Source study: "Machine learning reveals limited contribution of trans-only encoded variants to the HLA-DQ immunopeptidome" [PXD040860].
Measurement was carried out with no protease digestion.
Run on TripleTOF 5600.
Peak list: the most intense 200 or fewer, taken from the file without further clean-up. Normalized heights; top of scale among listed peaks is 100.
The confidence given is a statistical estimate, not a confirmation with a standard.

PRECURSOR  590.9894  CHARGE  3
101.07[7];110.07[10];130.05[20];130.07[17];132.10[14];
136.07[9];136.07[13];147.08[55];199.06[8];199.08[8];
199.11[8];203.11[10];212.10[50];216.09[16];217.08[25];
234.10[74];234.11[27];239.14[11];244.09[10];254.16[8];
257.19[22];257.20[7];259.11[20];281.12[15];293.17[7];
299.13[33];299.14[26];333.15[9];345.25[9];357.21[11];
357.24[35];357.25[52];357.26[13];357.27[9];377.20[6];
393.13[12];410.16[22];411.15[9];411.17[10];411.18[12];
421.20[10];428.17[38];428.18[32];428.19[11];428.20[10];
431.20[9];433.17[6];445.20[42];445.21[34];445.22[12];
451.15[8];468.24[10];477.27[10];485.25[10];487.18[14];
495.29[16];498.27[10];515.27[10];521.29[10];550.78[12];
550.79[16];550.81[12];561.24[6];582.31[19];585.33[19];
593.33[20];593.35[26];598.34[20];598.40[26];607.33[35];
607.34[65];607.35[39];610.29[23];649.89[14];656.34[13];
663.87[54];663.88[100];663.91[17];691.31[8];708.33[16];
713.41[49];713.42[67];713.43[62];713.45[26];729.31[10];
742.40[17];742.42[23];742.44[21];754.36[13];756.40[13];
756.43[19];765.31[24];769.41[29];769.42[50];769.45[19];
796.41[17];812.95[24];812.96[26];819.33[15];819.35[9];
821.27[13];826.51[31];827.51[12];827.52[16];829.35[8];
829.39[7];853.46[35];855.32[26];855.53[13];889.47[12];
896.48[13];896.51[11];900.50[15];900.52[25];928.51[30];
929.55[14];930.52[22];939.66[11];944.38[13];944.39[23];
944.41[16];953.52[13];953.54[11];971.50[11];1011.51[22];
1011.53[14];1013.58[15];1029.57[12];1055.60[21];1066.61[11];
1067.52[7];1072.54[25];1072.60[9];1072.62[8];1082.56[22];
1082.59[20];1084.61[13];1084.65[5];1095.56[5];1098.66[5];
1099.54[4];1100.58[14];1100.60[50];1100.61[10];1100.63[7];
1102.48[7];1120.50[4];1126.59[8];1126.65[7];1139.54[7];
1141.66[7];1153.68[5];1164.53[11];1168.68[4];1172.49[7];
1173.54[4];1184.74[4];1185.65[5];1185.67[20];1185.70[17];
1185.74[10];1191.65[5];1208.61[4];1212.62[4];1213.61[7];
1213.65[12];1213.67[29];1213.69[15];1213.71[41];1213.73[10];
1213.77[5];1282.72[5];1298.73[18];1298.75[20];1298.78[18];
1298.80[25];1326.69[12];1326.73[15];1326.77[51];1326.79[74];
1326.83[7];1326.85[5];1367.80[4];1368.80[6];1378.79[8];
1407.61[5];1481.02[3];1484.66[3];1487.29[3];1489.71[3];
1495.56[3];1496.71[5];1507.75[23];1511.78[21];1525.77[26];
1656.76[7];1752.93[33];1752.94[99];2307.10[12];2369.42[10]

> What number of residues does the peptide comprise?
15 residues.

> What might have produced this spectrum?
1. SIRKQEWTAIIPNSQ - very strong

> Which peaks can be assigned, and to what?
[(130.05, "y1-NH3"), (147.08, "y1"), (217.08, "y2-NH3"), (234.10, "y2"), (299.14, "int PNS"), (357.24, "b3"), (428.17, "y4-NH3"), (445.20, "y4"), (515.27, "b8²⁺"), (550.79, "b9²⁺"), (585.33, "p-NH3³⁺"), (598.34, "b10-H2O²⁺"), (607.34, "b10²⁺"), (663.88, "b11²⁺"), (742.42, "b6"), (769.42, "b13²⁺"), (812.95, "b14²⁺"), (900.50, "a7"), (928.51, "b7"), (1011.53, "b8-H2O"), (1029.57, "b8"), (1072.60, "a9"), (1082.56, "b9-H2O"), (1100.58, "b9"), (1185.67, "a10"), (1213.67, "b10"), (1298.75, "a11"), (1326.77, "b11")]

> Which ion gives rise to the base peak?
m/z 663.88: b11²⁺, the first 11 residues (SIRKQEWTAII), charge 2+.